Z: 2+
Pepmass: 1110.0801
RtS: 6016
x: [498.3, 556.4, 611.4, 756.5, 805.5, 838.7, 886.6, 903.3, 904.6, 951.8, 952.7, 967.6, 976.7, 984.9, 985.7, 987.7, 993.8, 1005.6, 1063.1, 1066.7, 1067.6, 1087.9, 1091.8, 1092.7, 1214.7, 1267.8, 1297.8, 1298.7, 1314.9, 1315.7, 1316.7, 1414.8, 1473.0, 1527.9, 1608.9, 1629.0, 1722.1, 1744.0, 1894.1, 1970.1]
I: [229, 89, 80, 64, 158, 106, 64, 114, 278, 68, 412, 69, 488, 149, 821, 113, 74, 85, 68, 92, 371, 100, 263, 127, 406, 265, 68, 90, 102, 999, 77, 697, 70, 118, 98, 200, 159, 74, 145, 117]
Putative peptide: LK(+8)PEDTIVTFDNGGIIGDGNK(+8)
Conf.: almost certain
Mods: a heavy SILAC label on K2 and a heavy SILAC label on K21 | Elemental formula: C84[13C]12H155N21[15N]4O34 | Cleavages seen: 13 of 20 | Species: Staphylococcus aureus | Observed mass: 2218.146 Da
Peak labels: 498.3 = y5 | 611.4 = y6 | 838.7 = y9 | 952.7 = y10 | 1067.6 = y11 | 1214.7 = y12 | 1315.7 = y13 | 1414.8 = y14 | 1527.9 = y15 | 1629.0 = y16 | 1744.0 = y17 | 1970.1 = y19 | 985.7 = y19++ | 805.5 = b7 | 904.6 = b8 | 1005.6 = b9 | 1267.8 = b11 | 1608.9 = b15 | 1722.1 = b16 | 1894.1 = b18 | 1297.8 = y13-H2O | 1298.7 = y13-NH3 | 886.6 = b8-H2O | 987.7 = b9-H2O | 1316.7 = y13 isotope

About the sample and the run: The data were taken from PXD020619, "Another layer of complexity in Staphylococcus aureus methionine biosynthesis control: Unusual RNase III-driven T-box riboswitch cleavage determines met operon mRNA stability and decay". The sample was sourced from Staphylococcus aureus subsp. aureus str. Newman. The digesting enzyme was trypsin. Spectra were acquired by CID fragmentation. Fragments were measured at unit resolution, so match them within 0.5 m/z.